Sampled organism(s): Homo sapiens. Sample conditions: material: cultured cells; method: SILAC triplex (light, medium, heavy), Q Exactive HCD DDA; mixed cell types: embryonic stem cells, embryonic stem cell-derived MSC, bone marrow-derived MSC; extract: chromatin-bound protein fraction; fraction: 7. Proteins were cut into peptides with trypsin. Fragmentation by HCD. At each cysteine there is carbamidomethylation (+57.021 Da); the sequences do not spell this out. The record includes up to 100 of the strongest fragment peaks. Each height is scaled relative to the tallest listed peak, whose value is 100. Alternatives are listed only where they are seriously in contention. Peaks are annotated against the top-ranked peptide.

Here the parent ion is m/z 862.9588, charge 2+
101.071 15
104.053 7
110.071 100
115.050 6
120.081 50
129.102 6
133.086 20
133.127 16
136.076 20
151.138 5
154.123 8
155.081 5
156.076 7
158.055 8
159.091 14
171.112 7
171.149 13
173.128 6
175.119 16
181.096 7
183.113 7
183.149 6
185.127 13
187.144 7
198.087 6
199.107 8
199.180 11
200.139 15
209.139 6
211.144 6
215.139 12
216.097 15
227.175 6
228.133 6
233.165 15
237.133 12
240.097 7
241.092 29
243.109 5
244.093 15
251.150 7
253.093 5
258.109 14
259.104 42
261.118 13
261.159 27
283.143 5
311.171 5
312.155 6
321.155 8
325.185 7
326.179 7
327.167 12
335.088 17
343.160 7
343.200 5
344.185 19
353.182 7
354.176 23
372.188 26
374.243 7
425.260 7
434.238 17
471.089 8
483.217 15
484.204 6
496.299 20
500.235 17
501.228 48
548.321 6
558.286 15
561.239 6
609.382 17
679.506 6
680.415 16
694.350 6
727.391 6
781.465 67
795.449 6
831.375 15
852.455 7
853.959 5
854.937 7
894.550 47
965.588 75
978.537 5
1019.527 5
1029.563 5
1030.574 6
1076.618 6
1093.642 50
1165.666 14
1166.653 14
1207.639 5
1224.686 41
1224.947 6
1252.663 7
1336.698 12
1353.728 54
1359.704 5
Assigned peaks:
imm Q 101.071
imm M 104.053
imm H 110.071
b(1) 158.055
y(1) 175.119
AI internal 185.127
TI-CO internal 187.144
TI internal 215.139
b(2)-H2O 241.092
HL internal 251.150
b(2) 259.104
b(3)-H2O 354.176
b(3) 372.188
y(3) 425.260
b(4)-H2O 483.217
b(4)-NH3 484.204
y(4) 496.299
b(4) 501.228
y(5) 609.382
y(6) 680.415
y(7) 781.465
precursor-H2O++ 853.959
y(8) 894.550
y(9) 965.588
y(10)-NH3 1076.618
y(10) 1093.642
y(11) 1224.686
y(12)-NH3 1336.698
y(12) 1353.728
Leading candidate: (carb)-NTIEMQAITALAHLR
Conf.: 99%
Runners-up: none in contention
Mods: carbamylation on the N-terminus; Monoisotopic mass: 1723.9039 Da; Matched intensity: 53%; Backbone bonds with an ion: 13 of 14; Source protein: GTP-binding protein 4 (GTPBP4, Q9BZE4); Location: 234-248